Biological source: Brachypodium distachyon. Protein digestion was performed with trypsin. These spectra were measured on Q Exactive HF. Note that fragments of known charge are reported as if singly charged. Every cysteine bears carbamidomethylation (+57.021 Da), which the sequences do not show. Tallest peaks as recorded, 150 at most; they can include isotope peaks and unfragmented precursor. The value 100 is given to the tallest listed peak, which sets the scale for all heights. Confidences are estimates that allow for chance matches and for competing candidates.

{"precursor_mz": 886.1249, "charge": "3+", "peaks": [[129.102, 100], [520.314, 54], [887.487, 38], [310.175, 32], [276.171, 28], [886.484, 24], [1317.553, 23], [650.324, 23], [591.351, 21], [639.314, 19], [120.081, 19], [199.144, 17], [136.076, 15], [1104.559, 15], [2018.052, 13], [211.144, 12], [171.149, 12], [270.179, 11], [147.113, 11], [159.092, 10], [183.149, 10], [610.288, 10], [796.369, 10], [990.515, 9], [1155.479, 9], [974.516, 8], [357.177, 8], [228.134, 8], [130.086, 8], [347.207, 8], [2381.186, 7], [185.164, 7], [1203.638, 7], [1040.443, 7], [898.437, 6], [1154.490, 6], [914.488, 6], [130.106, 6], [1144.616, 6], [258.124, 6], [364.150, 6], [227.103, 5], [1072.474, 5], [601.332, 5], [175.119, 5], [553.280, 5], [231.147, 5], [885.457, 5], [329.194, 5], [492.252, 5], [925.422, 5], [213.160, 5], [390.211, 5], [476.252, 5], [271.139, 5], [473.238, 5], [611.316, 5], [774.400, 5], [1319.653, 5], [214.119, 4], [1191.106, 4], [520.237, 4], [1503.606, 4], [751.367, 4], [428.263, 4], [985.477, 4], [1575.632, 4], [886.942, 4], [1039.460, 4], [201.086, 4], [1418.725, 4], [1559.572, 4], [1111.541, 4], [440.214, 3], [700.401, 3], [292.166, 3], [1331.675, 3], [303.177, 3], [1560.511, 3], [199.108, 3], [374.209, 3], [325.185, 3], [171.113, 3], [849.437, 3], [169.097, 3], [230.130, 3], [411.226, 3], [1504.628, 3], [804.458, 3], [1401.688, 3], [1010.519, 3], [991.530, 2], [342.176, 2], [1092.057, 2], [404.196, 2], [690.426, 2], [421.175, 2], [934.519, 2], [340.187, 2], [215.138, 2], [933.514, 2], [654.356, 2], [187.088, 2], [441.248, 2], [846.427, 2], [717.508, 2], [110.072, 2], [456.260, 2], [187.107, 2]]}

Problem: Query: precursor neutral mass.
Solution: 2655.353 Da, where the mass equals 3 times (m/z − 1.00728).

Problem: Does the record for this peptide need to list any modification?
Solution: No.

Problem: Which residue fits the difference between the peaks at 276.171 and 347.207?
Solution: Gap 71.036: alanine (A), residue mass 71.037.

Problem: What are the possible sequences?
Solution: FKAEYPIFDKVDVNGENVAPIYK (99%)

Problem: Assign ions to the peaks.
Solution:
- 120.081: Imm-F
- 129.102: y1-H2O
- 130.086: y1-NH3
- 130.106: y1-H2O 13C
- 136.076: Imm-Y
- 147.113: y1
- 271.139: internal VNG
- 276.171: b2
- 292.166: y2-H2O
- 310.175: y2
- 329.194: b3-H2O
- 347.207: b3
- 364.150: internal AEY
- 374.209: internal YPI
- 473.238: internal PIFD
- 476.252: b4
- 520.314: y4
- 591.351: y5
- 601.332: internal PIFDK
- 611.316: b10-H2O^2
- 639.314: b5
- 690.426: y6
- 700.401: internal PIFDKV
- 804.458: y7
- 849.437: b7
- 933.514: y8
- 934.519: y8 13C
- 990.515: y9
- 1104.559: y10
- 1111.541: b9
- 1191.106: y21^2
- 1203.638: y11
- 2018.052: y18
- 2381.186: y21

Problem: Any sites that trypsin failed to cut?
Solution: 2: after K2 and K10.

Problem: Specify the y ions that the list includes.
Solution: y1, y2, y4, y5, y6, y7, y8, y9, y10, y11, y18 and y21.

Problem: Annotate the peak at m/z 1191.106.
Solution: The ion at m/z 1191.106 is y21^2, corresponding to the last 21 residues (AEYPIFDKVDVNGENVAPIYK), charge 2+.